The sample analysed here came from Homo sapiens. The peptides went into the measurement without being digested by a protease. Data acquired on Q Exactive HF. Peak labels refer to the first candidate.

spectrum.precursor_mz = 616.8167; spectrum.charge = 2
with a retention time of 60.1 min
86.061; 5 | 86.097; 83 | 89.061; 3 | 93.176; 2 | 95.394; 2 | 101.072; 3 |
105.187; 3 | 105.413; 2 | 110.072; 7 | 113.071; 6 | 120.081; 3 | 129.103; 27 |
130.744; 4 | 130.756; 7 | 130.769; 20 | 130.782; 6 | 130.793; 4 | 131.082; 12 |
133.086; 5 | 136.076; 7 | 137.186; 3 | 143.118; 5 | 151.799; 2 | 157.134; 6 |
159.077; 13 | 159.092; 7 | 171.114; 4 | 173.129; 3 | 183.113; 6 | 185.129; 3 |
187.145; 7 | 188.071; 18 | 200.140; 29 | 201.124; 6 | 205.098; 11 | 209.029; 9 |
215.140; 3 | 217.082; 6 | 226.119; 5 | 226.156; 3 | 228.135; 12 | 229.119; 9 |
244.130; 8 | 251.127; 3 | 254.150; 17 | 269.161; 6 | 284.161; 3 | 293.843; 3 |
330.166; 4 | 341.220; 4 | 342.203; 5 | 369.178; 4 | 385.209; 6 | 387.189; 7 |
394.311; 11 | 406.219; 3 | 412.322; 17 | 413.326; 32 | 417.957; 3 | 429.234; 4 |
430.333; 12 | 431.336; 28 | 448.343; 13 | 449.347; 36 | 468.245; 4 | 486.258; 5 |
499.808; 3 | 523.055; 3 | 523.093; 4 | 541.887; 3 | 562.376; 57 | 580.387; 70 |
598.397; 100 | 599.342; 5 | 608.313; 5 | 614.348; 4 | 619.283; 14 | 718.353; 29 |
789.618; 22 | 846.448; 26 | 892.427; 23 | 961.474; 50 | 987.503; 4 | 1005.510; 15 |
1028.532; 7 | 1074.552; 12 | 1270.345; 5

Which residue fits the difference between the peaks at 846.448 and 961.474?
The gap equals 115.026 and corresponds to aspartate (D), which has a residue mass of 115.027.

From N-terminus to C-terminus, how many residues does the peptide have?
It contains 10 residues.

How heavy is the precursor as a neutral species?
1231.619 Da, found by subtracting 1.00728 from the m/z and multiplying the difference by 2.

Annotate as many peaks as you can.
205.10 [y1 +W] | 619.28 [y4 +REE] | 718.35 [y5 +V] | 846.45 [y6 +K] | 961.47 [y7 +D] | 1074.55 [y8 +L] | 159.08 [b2 +GT] | 387.19 [b4 +LD] | 614.35 [b6 +KV] | 1028.53 [b9 +REE] | 254.15 [b3-H2O] | 369.18 [b4-H2O] | 131.08 [a2] | 608.31 [p-NH3++] | 330.17 [internal-TLD] | 86.10 [imm(L/I)] | 159.09 [imm(W)]

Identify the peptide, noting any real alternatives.
GTLDKVREEW
Estimated confidence: very strong

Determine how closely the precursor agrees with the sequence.
m/z calculated: 616.8171. Resulting error: -0.7 ppm.

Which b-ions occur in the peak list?
b2, b4, b6 and b9.

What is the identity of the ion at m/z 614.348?
m/z 614.348 is b6: the first 6 residues (GTLDKV), charge 1+.

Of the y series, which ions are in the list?
y1, y4, y5, y6, y7 and y8.